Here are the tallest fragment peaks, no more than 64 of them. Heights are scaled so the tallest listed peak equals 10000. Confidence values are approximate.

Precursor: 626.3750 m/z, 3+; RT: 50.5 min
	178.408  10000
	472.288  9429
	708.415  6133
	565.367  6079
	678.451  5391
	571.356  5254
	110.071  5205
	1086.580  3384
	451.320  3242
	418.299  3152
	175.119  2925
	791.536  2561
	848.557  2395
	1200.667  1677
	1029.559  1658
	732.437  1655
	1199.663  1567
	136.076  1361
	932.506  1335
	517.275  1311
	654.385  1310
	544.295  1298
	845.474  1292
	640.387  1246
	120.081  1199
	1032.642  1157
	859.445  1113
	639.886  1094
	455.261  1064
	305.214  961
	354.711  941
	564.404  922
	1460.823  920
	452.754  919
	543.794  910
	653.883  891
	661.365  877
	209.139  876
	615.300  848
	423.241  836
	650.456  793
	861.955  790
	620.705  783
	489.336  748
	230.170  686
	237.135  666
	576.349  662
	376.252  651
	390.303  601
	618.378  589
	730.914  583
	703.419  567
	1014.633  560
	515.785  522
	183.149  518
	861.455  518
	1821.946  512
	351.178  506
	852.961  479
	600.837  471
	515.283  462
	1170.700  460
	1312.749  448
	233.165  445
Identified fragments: 110.071 imm H, 120.081 imm F, 175.119 y1, 209.139 int(HV-CO), 237.135 int(HV), 305.214 whole tag, 354.711 y6++, 390.303 a1, 418.299 b1, 423.241 y7++, 455.261 y4-NH3, 472.288 y4, 515.283 y9++, 515.785 y9++ M+1, 543.794 y10++, 565.367 b2, 571.356 y5, 576.349 b8-H2O++, 620.705 parent-NH3+++, 650.456 a3, 653.883 b9++, 654.385 b9++ M+1, 678.451 b3, 703.419 b10++, 708.415 y6, 791.536 b4, 845.474 y7, 848.557 b5, 932.506 y8, 1014.633 b7-H2O, 1029.559 y9, 1032.642 b7, 1086.580 y10, 1199.663 y11, 1200.667 y11 M+1, 1312.749 y12
Sequence: [TMTpro]-IFILGPSHHVPLSR (0.99)
Elemental formula: C82[13C]7H142N22[15N]2O20 | Calculated mass: 1876.1008 Da | Error: +1.3 ppm | Matched intensity: 69% | Species: Homo sapiens | Precursor neutral mass: 1876.103 Da

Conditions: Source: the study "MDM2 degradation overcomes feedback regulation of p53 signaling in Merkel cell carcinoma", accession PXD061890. The specimen is from Homo sapiens. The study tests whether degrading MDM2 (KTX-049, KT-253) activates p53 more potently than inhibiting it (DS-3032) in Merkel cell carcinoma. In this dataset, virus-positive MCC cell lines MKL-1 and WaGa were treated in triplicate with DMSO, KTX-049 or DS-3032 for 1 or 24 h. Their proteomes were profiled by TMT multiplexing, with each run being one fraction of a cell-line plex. Proteins were digested with trypsin. The mass spectrometer used was Orbitrap Fusion Lumos, with HCD as the fragmentation method.